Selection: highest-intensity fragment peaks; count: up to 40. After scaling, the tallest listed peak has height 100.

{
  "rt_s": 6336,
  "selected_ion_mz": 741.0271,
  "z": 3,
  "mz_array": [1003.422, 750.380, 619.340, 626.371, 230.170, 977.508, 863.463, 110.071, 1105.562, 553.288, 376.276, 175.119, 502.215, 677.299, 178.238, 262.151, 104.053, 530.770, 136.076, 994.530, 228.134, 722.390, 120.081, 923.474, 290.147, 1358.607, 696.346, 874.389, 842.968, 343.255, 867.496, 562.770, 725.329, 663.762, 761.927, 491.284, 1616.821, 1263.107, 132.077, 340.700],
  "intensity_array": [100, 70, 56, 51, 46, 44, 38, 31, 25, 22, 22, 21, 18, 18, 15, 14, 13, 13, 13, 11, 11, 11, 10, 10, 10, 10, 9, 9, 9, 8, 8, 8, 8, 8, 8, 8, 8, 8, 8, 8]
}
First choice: (+229.16)-FNQMLNQIPNDYHSN(+0.98)R - very strong
Explained intensity: 68%
Protein: Collagen type XII alpha 1 chain (COL12A1, A0ABI7XGY5)
Protein positions: 2922-2937
Taxon: Felis catus
Observed mass: 2220.059 Da
Order taken from the database: F1-N2, P9-D11, Y12-S14
Peaks accounted for:
104.053 M immonium
110.071 H immonium
120.081 F immonium
136.076 Y immonium
175.119 y1
228.134 int LN
230.170 whole tag
290.147 y2
491.284 b2
502.215 y8 2+
619.340 b3
677.299 y5
722.390 a4
750.380 b4
863.463 b5
977.508 b6
1003.422 y8
1105.562 b7
1358.607 y11

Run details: Species sampled: Felis catus. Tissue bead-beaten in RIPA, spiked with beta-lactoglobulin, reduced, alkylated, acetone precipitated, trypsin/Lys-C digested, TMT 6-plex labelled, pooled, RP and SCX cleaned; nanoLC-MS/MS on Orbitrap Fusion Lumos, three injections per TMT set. Sample conditions: material: kidney medulla. The protein sample was treated with trypsin for digestion. Measured on Orbitrap Fusion Lumos.